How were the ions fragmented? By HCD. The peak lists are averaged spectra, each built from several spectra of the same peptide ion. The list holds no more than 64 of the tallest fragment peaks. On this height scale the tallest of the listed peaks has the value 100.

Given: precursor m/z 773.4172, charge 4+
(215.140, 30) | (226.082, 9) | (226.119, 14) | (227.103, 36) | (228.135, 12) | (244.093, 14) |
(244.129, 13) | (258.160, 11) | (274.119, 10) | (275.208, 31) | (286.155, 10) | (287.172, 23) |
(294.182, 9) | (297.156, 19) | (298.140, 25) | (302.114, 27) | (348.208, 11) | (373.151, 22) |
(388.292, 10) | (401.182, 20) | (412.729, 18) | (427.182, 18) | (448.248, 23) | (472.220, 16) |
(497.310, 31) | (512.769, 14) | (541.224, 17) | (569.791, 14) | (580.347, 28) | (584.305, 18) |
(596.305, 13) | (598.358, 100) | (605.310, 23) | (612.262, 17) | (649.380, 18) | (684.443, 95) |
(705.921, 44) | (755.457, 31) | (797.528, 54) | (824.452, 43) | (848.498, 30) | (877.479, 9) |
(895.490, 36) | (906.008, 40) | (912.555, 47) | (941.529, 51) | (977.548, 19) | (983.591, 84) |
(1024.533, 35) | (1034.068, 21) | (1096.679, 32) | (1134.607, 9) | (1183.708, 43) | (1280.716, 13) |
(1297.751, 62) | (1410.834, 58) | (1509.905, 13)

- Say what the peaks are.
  {"y2 +KK": 275.21, "y3 +I": 388.29, "y6 +PQA": 684.44, "y7 +L": 797.53, "y8 +D": 912.56, "y9 +A": 983.59, "y10 +L": 1096.68, "y11 +S": 1183.71, "y12 +N": 1297.75, "y12^2+": 649.38, "y13 +L": 1410.83, "y13^2+": 705.92, "y14 +V": 1509.91, "y14^2+": 755.46, "y15^2+ +W": 848.50, "y16^2+ +D": 906.01, "y17^2+ +A": 941.53, "y19^2+ +NA": 1034.07, "b3 +TGK": 287.17, "b5 +PI": 497.31, "b6 +T": 598.36, "b7^2+ +P": 348.21, "b8 +E": 824.45, "b8^2+": 412.73, "b9 +A": 895.49, "b9^2+": 448.25, "b10 +E": 1024.53, "b10^2+": 512.77, "b11^2+ +N": 569.79, "b12^2+ +A": 605.31, "y12-NH3": 1280.72, "b6-H2O": 580.35, "b9-H2O": 877.48, "b12-H2O^2+": 596.31, "internal IT": 215.14, "internal EN-H2O": 226.08, "internal PQ": 226.12, "internal PE": 227.10, "internal LN": 228.14, "internal EN": 244.09, "internal WV-CO": 258.16, "internal DW-CO": 274.12, "internal WV": 286.16, "internal PQA": 297.16, "internal PEA": 298.14, "internal DW": 302.11, "internal ADW": 373.15, "internal DWV": 401.18, "internal PEAE": 427.18, "internal ADWV": 472.22, "internal PEAEN": 541.22, "internal PEAENA": 612.26}

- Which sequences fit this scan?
  - TGKPITPEAENAADWVLNSLADLPQAIKK [99%]

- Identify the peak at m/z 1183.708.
  Identity of m/z 1183.708: y11 - the last 11 residues (SLADLPQAIKK), charge 1+.

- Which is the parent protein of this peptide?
  D-glycero-beta-D-manno-heptose-1,7-bisphosphate 7-phosphatase (gmhB, P63228), residues 157 to 185.

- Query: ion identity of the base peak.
  The signal at m/z 598.358 is annotated b6: the first 6 residues (TGKPIT), charge 1+.

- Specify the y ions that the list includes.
  y2, y3, y6, y7, y8, y9, y10, y11, y12, y13, y14, y15, y16, y17 and y19.